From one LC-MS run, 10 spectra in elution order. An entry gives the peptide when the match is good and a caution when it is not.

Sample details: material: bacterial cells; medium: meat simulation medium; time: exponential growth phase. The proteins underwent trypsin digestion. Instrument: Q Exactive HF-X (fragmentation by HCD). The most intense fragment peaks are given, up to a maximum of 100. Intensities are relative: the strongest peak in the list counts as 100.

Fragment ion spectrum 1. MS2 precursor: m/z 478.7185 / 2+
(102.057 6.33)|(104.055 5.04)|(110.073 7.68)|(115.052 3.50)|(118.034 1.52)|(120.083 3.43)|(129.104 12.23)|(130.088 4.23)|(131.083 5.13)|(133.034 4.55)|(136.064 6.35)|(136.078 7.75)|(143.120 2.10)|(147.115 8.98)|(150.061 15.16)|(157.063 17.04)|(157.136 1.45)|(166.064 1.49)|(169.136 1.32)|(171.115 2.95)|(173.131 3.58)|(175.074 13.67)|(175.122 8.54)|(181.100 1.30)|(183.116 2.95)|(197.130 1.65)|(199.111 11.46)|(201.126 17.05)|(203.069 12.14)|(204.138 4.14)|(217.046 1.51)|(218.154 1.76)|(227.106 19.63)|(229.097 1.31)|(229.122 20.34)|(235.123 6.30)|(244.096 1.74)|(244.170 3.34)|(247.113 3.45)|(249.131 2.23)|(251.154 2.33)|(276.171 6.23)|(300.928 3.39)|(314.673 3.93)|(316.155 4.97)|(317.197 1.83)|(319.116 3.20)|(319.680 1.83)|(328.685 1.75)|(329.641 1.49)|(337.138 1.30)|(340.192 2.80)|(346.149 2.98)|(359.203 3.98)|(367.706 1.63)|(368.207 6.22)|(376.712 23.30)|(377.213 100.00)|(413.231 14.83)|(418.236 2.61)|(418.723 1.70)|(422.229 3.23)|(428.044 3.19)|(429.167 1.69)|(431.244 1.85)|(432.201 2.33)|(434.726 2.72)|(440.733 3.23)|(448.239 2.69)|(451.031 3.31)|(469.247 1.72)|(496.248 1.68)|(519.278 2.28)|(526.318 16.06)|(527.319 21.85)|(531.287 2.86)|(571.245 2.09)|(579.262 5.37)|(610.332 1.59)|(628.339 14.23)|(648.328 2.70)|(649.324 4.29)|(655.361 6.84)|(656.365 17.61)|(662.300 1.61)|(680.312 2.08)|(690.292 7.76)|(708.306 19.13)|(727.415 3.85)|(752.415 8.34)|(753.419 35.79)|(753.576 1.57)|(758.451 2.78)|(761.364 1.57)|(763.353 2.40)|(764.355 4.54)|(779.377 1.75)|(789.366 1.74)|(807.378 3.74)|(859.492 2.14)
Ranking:
#1 HPETNEVM [0.40]
Precursor neutral mass: 955.422 Da
Labelled peaks:
  102.057 immonium E
  104.055 immonium M
  110.073 immonium H
  150.061 y1
  235.123 b2
  249.131 y2
  579.262 b5
  680.312 a6
  690.292 b6-18
  708.306 b6
  779.377 a7
  789.366 b7-18
  807.378 b7

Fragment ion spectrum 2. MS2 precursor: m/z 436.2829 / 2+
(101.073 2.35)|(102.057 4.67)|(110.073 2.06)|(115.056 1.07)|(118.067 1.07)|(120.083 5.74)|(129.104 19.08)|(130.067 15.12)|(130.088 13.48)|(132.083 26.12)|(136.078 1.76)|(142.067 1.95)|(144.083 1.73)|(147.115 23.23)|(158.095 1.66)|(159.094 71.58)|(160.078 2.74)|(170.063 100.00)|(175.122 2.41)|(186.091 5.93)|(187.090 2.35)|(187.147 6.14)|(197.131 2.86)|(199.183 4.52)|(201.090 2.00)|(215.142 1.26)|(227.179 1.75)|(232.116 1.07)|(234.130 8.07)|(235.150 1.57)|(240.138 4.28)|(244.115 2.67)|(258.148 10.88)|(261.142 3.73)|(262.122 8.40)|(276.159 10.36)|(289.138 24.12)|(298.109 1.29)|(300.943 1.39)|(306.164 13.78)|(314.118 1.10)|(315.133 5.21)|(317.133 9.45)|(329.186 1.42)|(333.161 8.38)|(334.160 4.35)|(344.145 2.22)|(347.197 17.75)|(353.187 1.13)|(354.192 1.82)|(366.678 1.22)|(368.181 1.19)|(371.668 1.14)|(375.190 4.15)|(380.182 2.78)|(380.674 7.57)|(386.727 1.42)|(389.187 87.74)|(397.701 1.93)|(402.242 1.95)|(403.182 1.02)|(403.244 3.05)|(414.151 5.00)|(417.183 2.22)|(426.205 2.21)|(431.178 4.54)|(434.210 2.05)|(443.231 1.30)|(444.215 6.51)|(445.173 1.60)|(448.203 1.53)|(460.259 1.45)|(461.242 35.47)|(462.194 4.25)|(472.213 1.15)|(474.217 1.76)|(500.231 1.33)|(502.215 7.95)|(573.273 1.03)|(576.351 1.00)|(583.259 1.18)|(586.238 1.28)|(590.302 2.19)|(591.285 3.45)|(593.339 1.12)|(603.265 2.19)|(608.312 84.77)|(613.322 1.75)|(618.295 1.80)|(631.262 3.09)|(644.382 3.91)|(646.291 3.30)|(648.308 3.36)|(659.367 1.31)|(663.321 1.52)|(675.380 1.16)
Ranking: no peptide assigned
Precursor neutral mass: 870.551 Da

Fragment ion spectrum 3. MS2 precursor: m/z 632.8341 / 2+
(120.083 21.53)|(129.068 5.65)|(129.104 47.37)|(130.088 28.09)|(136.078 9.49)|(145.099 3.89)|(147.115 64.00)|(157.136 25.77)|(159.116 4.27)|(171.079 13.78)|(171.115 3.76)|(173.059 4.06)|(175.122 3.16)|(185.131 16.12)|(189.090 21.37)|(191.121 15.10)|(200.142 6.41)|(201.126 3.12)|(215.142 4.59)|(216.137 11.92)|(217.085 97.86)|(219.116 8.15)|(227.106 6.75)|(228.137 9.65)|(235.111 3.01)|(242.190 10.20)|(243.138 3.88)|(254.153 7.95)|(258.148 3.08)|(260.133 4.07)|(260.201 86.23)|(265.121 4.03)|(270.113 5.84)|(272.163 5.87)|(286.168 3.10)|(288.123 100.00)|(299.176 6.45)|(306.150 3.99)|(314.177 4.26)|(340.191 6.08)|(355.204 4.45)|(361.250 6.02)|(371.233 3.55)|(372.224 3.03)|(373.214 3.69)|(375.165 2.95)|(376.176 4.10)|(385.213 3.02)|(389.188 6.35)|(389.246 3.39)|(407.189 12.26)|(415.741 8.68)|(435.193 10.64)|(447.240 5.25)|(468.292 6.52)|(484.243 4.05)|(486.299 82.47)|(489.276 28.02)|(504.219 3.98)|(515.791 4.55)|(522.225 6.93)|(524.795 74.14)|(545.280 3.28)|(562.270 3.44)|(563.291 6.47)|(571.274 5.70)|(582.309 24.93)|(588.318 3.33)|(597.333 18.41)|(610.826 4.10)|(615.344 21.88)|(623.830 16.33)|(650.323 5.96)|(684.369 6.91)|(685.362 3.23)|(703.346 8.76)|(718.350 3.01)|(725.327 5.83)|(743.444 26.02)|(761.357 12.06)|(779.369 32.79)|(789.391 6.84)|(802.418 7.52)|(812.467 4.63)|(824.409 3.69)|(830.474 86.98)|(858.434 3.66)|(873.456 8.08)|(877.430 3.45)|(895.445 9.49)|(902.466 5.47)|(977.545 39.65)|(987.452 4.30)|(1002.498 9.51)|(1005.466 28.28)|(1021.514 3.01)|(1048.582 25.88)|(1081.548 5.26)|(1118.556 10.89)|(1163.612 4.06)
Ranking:
#1 TDAFSKEPELK [0.99]
Modifications: none
Formula: C56H89N13O20
Calculated mass: 1263.6347 Da
Source protein: 6-phosphogluconate dehydrogenase, decarboxylating (gndA, A0A1D2LDY5)
Precursor neutral mass: 1263.654 Da
Labelled peaks:
  120.083 immonium F
  129.104 y1-18
  130.088 y1-17
  147.115 y1
  189.090 a2
  191.121 internal AF-28
  215.142 internal EL-28
  216.137 internal SK
  217.085 b2
  219.116 internal AF
  227.106 internal EP
  235.111 internal FS
  242.190 y2-18
  243.138 internal EL
  258.148 internal KE
  260.201 y2
  270.113 b3-18
  288.123 b3
  306.150 internal AFS
  340.191 internal PEL
  355.204 internal KEP
  371.233 y3-18
  372.224 y6^2
  389.246 y3
  415.741 y7^2
  435.193 b4
  468.292 y4-18
  486.299 y4
  489.276 y8^2
  504.219 b5-18
  515.791 y9-18^2
  522.225 b5
  524.795 y9^2
  582.309 y10^2
  597.333 y5-18
  615.344 y5
  623.830 prec-18^2
  650.323 b6
  743.444 y6
  761.357 b7-18
  779.369 b7
  812.467 y7-18
  830.474 y7
  977.545 y8
  987.452 b9-18
  1005.466 b9
  1048.582 y9
  1118.556 b10
  1163.612 y10

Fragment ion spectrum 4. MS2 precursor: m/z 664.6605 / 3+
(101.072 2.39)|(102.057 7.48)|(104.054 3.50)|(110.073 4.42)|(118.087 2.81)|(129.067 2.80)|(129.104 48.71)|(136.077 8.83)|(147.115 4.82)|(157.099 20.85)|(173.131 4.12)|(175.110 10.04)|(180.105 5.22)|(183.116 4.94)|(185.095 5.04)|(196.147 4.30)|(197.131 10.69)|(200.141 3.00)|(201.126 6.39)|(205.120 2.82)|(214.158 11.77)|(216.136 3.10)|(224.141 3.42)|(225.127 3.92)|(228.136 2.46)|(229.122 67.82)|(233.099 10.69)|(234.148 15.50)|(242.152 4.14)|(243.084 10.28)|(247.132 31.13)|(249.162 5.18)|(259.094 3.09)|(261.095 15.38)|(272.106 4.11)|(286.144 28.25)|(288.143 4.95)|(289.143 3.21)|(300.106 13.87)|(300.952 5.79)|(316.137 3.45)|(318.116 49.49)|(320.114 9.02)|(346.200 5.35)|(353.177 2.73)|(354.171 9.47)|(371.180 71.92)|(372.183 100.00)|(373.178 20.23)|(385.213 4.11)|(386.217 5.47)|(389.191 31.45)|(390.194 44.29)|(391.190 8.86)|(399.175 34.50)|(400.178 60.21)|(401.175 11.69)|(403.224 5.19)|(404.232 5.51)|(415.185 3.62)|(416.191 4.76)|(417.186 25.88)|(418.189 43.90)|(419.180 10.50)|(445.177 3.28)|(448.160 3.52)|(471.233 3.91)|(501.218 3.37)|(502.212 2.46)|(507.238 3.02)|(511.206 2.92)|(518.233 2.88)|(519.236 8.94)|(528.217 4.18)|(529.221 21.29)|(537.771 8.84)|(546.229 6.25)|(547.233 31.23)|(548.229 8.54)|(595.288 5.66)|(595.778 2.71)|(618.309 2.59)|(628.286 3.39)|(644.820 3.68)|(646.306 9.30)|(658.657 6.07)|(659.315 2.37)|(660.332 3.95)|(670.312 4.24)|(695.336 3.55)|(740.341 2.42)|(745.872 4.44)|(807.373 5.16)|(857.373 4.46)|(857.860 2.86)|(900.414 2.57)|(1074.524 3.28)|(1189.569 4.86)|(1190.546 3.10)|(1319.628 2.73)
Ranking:
#1 QIEMTTVN[Deamidated]GPIHYTGDSK [0.90]
Modifications: deamidation on N8
Formula: C85H134N22O31S
Calculated mass: 1990.9306 Da
Precursor neutral mass: 1990.960 Da
Labelled peaks:
  101.072 a1
  102.057 immonium E
  104.054 immonium M
  110.073 immonium H
  129.104 y1-18
  136.077 immonium Y
  147.115 y1
  214.158 a2
  216.136 y2-18
  224.141 b2-18
  225.127 b2-17
  234.148 y2
  242.152 b2
  353.177 b3-18
  354.171 b3-17
  507.238 y5
  537.771 y10^2
  595.288 y11^2
  644.820 y12^2
  658.657 prec-18^3
  670.312 y6
  695.336 y13^2
  745.872 y14^2
  807.373 y7
  900.414 b8-18
  1074.524 y10
  1189.569 y11

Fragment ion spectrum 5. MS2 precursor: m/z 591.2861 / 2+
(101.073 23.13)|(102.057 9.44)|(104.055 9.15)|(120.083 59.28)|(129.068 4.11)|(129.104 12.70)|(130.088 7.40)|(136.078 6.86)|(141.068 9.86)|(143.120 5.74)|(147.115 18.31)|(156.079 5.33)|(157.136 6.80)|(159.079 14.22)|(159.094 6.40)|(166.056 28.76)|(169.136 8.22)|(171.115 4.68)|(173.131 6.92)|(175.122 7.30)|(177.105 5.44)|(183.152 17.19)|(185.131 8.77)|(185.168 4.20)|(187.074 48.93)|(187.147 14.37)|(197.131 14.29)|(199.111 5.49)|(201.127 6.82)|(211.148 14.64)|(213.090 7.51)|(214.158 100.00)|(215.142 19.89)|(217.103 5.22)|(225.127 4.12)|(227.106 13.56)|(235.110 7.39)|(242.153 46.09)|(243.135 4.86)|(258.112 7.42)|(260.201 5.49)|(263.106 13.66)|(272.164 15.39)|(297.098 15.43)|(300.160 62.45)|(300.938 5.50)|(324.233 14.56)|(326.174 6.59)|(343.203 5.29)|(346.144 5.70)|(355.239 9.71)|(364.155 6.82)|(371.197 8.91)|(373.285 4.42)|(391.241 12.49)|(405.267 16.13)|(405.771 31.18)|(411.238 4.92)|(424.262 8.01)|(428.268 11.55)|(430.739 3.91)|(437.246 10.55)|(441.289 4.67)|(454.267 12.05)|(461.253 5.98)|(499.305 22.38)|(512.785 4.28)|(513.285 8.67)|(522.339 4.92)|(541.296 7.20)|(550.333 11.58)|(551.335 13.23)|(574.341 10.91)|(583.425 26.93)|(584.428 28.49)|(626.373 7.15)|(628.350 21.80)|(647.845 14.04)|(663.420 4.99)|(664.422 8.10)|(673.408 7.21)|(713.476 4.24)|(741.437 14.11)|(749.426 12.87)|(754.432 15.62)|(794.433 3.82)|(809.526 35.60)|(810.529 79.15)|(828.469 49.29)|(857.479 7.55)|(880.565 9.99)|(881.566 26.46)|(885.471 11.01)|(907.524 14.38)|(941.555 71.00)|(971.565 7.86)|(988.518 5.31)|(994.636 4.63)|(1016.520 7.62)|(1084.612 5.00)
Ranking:
#1 RNEILQMMM[Oxidation] [0.55]
Precursor neutral mass: 1180.558 Da
Labelled peaks:
  101.073 immonium Q
  102.057 immonium E
  104.055 immonium M
  166.056 y1
  297.098 y2
  513.285 b4
  626.373 b5
  754.432 b6
  857.479 a7
  885.471 b7
  988.518 a8
  1016.520 b8

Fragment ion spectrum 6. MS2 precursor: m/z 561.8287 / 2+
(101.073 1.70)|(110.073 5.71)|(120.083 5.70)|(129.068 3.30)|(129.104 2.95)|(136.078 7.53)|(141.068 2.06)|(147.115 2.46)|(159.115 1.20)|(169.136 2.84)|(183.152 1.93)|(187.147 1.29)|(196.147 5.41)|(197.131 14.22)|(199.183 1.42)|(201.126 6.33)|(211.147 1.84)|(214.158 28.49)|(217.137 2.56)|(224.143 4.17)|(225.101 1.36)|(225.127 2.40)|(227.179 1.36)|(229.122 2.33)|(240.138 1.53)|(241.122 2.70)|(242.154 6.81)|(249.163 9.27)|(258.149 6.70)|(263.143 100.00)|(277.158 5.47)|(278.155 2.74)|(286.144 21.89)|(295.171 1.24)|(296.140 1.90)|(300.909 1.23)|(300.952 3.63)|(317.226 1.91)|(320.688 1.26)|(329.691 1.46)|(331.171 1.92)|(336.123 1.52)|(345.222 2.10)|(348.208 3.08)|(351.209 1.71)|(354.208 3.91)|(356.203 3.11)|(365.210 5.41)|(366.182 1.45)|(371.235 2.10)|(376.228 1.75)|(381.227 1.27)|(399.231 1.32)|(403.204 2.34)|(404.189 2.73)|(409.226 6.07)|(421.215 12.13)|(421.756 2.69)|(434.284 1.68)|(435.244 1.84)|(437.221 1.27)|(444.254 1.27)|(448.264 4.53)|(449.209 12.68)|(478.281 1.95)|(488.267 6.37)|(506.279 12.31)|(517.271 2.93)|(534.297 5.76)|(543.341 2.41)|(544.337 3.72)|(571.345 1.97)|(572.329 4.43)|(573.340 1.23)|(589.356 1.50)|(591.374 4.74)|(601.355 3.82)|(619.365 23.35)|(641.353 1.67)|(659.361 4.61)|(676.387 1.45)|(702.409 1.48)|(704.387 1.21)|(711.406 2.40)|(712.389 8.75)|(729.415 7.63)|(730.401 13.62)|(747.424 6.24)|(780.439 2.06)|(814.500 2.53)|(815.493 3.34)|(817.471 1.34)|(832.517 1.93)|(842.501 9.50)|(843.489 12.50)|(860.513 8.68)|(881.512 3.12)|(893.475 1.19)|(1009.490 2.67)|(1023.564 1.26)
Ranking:
#1 QLPIHSALPF [0.99]
Modifications: none
Formula: C54H83N13O13
Calculated mass: 1121.6233 Da
Precursor neutral mass: 1121.643 Da
Labelled peaks:
  101.073 a1
  110.073 immonium H
  120.083 immonium F
  183.152 internal LP-28
  211.147 internal LP
  214.158 a2
  224.143 b2-18
  225.101 internal HS
  225.127 b2-17
  242.154 b2
  263.143 y2
  296.140 internal HSA
  329.691 b6-18^2
  348.208 internal PIH
  365.210 b7-18^2
  376.228 y3
  409.226 internal IHSA
  421.756 b8-18^2
  434.284 b4-18
  435.244 internal PIHS
  506.279 internal PIHSA
  534.297 y5
  571.345 b5-18
  572.329 b5-17
  589.356 b5
  619.365 internal PIHSAL
  659.361 b6-17
  676.387 b6
  729.415 b7-18
  730.401 b7-17
  747.424 b7
  832.517 a8
  842.501 b8-18
  843.489 b8-17
  860.513 b8
  881.512 y8

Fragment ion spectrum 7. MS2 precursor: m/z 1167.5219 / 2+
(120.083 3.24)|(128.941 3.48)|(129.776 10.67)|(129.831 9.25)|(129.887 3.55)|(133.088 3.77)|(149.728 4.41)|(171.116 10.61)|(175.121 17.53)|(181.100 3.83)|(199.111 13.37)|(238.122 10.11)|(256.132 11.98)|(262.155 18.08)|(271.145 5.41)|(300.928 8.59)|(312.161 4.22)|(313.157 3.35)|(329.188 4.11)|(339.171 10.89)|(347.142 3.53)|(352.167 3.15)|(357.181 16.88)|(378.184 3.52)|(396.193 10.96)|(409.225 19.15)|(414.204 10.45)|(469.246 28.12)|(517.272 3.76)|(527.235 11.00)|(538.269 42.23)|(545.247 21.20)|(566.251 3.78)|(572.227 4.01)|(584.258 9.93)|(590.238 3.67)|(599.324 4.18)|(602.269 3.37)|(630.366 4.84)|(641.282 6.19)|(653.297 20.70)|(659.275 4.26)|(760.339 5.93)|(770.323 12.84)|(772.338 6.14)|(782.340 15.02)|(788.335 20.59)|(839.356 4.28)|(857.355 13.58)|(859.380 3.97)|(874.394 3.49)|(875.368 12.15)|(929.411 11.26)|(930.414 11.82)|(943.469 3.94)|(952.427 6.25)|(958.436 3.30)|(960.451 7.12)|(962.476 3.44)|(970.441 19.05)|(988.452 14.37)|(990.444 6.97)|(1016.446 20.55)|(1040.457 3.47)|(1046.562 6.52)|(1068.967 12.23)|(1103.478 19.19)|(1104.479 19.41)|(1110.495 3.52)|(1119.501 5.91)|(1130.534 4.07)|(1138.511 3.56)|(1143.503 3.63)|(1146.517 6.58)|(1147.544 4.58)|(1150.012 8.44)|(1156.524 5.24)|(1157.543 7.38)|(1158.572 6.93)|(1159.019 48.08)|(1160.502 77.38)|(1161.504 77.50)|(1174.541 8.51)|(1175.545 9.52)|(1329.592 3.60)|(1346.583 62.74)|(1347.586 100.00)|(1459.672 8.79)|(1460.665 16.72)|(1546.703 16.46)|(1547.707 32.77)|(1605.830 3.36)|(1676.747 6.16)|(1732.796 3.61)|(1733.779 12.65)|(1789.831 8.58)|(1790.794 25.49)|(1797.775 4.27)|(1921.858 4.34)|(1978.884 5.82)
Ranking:
#1 PTGTGMGGESIWGSSFEDEFSR [0.99]
Modifications: none
Formula: C100H144N26O37S
Calculated mass: 2332.9906 Da
Source protein: Peptidyl-prolyl cis-trans isomerase (BTBSAS_220004, A0A1D2LSK3)
Precursor neutral mass: 2333.029 Da
Labelled peaks:
  120.083 immonium F
  171.116 a2
  175.121 y1
  181.100 b2-18
  199.111 b2
  238.122 b3-18
  256.132 b3
  262.155 y2
  329.188 a4
  339.171 b4-18
  347.142 internal GTGM
  357.181 b4
  396.193 b5-18
  409.225 y3
  414.204 b5
  527.235 b6-18
  538.269 y4
  545.247 b6
  584.258 b7-18
  602.269 b7
  641.282 b8-18
  653.297 y5
  760.339 a9
  770.323 b9-18
  782.340 y6
  788.335 b9
  857.355 b10-18
  875.368 b10
  929.411 y7
  930.414 y7 iso1
  970.441 b11-18
  988.452 b11
  1016.446 y8
  1103.478 y9
  1104.479 y9 iso1
  1156.524 b12-18
  1160.502 y10
  1161.504 y10 iso1
  1174.541 b12
  1175.545 b12 iso1
  1346.583 y11
  1347.586 y11 iso1
  1459.672 y12
  1546.703 y13

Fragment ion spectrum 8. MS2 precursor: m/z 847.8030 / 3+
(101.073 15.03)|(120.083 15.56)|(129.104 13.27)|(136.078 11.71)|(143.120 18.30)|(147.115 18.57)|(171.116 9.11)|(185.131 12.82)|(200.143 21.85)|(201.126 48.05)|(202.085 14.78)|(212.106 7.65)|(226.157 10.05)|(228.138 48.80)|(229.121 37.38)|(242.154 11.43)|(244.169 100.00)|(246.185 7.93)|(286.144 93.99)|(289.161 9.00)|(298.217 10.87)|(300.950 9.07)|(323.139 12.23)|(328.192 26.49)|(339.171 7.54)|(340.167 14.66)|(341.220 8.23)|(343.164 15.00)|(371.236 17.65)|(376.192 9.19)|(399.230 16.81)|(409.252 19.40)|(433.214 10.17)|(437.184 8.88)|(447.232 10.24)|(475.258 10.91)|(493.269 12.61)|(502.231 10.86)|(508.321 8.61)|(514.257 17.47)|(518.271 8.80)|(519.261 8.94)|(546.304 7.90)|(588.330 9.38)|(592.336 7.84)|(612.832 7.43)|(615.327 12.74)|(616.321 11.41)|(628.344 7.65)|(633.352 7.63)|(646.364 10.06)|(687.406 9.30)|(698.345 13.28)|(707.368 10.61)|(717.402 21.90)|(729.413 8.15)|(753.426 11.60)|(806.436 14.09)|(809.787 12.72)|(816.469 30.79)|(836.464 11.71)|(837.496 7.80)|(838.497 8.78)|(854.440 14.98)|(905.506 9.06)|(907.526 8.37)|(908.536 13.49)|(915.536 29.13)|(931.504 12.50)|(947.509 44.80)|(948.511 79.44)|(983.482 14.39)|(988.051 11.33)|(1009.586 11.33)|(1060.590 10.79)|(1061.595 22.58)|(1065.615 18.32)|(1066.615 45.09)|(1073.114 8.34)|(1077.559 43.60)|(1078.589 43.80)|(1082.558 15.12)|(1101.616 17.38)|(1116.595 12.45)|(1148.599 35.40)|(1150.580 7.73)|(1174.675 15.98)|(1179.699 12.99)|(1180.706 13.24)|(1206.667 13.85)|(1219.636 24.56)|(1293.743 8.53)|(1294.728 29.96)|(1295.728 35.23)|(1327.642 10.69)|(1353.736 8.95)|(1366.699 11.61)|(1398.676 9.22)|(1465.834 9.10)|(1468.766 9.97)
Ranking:
#1 NPQGGILNIEAPIHMSNVALLDPK [0.90]
Modifications: none
Formula: C112H185N31O34S
Calculated mass: 2540.3421 Da
Source protein: Large ribosomal subunit protein uL24 (rplX, A0A1D2JVC5)
Precursor neutral mass: 2540.387 Da
Labelled peaks:
  101.073 immonium Q
  129.104 y1-18
  147.115 y1
  212.106 b2
  226.157 y2-18
  244.169 y2
  323.139 b3-17
  340.167 b3
  437.184 b5-17
  612.832 y11^2
  753.426 y14^2
  809.787 y23^3
  931.504 y17^2
  988.051 y18^2
  1073.114 y20^2
  1101.616 y21^2

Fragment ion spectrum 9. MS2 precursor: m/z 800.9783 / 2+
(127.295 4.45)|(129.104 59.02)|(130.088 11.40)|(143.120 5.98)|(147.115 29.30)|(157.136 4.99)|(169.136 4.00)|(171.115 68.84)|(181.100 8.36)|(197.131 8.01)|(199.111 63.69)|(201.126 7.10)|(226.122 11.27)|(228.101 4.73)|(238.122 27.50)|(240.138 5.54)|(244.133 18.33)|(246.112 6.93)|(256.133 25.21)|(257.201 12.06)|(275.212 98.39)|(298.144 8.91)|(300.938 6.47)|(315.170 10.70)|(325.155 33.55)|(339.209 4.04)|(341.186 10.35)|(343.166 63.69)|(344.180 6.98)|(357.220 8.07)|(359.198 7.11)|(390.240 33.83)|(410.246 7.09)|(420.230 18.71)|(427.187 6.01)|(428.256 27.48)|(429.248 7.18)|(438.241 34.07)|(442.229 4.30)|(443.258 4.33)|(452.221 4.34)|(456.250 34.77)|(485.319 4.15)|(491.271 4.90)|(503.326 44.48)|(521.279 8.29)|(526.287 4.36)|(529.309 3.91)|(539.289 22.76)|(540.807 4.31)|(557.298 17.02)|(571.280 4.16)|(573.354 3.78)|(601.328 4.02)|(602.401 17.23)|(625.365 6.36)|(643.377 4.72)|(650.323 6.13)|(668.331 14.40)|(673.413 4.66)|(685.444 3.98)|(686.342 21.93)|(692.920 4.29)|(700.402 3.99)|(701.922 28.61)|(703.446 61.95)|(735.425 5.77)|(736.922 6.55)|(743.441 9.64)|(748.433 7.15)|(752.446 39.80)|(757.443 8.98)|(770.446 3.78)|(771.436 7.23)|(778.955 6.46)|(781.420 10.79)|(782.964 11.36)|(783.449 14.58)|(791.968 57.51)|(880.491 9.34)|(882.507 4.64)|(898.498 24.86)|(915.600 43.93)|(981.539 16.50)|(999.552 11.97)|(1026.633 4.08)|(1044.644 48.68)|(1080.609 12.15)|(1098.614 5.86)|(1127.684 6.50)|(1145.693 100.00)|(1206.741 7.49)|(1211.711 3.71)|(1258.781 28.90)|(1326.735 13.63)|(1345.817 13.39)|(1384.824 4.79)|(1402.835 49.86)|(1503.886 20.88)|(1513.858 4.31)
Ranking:
#1 PTGSLTELVTVLDKK [0.99]
Modifications: none
Formula: C71H125N17O24
Calculated mass: 1599.9083 Da
Precursor neutral mass: 1599.942 Da
Labelled peaks:
  129.104 y1-18
  130.088 y1-17
  147.115 y1
  171.115 a2
  181.100 b2-18
  199.111 b2
  201.126 internal SL
  228.101 internal TGS-18
  238.122 b3-18
  244.133 internal DK
  246.112 internal TGS
  256.133 b3
  257.201 y2-18
  275.212 y2
  315.170 a4
  325.155 b4-18
  343.166 b4
  357.220 internal LDK
  359.198 internal TGSL
  390.240 y3
  428.256 a5
  438.241 b5-18
  443.258 internal TELV
  456.250 b5
  485.319 y4-18
  503.326 y4
  529.309 a6
  539.289 b6-18
  557.298 b6
  573.354 y10^2
  602.401 y5
  668.331 b7-18
  673.413 y12^2
  686.342 b7
  692.920 y13-18^2
  701.922 y13^2
  703.446 y6
  743.441 y14-18^2
  752.446 y14^2
  781.420 b8-18
  791.968 prec-18^2
  880.491 b9-18
  898.498 b9
  915.600 y8
  981.539 b10-18
  999.552 b10
  1026.633 y9-18
  1044.644 y9
  1080.609 b11-18
  1098.614 b11
  1127.684 y10-18
  1145.693 y10
  1211.711 b12
  1258.781 y11
  1326.735 b13
  1345.817 y12
  1384.824 y13-18
  1402.835 y13
  1503.886 y14

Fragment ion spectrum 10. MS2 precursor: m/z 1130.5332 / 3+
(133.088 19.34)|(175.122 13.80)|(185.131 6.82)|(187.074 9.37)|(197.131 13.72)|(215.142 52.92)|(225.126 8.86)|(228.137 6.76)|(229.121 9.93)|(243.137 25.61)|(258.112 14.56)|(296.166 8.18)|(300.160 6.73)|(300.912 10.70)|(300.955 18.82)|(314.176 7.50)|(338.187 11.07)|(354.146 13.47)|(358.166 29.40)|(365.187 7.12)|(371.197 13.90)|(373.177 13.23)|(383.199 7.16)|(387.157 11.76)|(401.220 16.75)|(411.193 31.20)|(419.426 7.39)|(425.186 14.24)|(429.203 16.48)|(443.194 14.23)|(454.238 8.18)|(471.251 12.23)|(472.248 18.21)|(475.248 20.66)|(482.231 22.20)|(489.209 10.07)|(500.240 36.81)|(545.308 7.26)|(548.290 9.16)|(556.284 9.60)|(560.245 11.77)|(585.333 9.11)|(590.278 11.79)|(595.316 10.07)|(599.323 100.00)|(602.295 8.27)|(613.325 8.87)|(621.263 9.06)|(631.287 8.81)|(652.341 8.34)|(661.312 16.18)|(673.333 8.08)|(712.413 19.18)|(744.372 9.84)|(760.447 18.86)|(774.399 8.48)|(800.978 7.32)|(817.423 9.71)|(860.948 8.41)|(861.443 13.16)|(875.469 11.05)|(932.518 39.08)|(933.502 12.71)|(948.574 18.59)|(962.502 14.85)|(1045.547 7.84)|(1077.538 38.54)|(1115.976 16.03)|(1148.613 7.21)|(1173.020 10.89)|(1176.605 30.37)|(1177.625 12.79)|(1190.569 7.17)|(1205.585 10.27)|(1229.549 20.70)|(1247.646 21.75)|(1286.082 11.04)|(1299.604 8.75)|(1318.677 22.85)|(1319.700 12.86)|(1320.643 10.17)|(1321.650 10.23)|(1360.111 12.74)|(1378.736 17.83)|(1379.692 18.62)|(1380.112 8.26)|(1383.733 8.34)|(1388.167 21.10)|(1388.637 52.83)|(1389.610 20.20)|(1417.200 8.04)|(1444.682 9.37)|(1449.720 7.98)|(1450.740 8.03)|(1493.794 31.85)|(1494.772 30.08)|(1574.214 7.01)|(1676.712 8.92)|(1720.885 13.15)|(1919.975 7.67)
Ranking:
#1 EIADALGFINISC[Carbamidomethyl]QGYEADDC[Carbamidomethyl]LGTLADHYR isolated at M+2 [0.98]
Modifications: carbamidomethylation on C13 and carbamidomethylation on C21
Formula: C145H219N39O51S2
Calculated mass: 3386.5184 Da
Source protein: 5'-3' exonuclease (CNY62_10835, A0A1D2L3G5)
Precursor neutral mass: 3388.578 Da (M+2 peak)
Labelled peaks:
  175.122 y1
  215.142 a2
  225.126 b2-18
  243.137 b2
  258.112 internal ADA
  296.166 b3-18
  300.160 internal IAD
  314.176 b3
  338.187 y2
  371.197 internal IADA
  411.193 b4-18
  429.203 b4
  472.248 a5
  475.248 y3
  482.231 b5-18
  500.240 b5
  585.333 a6
  590.278 y4
  595.316 b6-18
  613.325 b6
  652.341 b7-18
  661.312 y5
  774.399 y6
  817.423 b8
  1045.547 y9
  1115.976 y19^2
  1205.585 y10
  1229.549 y21^2
  1286.082 y22^2
  1444.682 y25^2